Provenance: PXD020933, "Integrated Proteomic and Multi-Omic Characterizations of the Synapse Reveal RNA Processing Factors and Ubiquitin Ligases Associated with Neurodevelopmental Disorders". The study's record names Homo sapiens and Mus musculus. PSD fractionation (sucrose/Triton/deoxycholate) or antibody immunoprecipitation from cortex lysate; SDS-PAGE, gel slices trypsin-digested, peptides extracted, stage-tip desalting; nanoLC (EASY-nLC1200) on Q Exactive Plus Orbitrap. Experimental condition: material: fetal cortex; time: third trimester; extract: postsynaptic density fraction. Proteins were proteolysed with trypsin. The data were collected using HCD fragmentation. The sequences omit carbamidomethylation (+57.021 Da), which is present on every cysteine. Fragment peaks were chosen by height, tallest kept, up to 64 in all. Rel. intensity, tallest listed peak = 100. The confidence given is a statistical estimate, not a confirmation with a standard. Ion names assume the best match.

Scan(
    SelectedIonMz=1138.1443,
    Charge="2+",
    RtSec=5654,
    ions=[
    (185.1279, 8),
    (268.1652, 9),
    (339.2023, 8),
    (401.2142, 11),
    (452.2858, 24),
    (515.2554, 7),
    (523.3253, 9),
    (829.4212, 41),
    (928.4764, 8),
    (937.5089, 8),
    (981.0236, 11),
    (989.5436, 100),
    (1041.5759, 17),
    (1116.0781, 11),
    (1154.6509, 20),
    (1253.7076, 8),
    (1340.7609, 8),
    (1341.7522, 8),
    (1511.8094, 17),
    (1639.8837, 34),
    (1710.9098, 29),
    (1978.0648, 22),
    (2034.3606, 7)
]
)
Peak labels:
185.1279	b2
268.1652	int. IPG
339.2023	int. AIPG
401.2142	y3
452.2858	b5
515.2554	y4
829.4212	y7
928.4764	y8
981.0236	y20-NH3++
989.5436	y20++
1041.5759	y9
1154.6509	y10
1253.7076	y11
1340.7609	y12
1511.8094	y14
1639.8837	y16
1710.9098	y17
1978.0648	y20
Proposed peptide: IAIPGLAGAGNSVLLVSNLNPER
Reliability: 0.99
Mass error: +2.0 ppm; Order taken from the database: I1-A2, P4-G5, G8-A9, G10-N11, S17-L19, P21-R23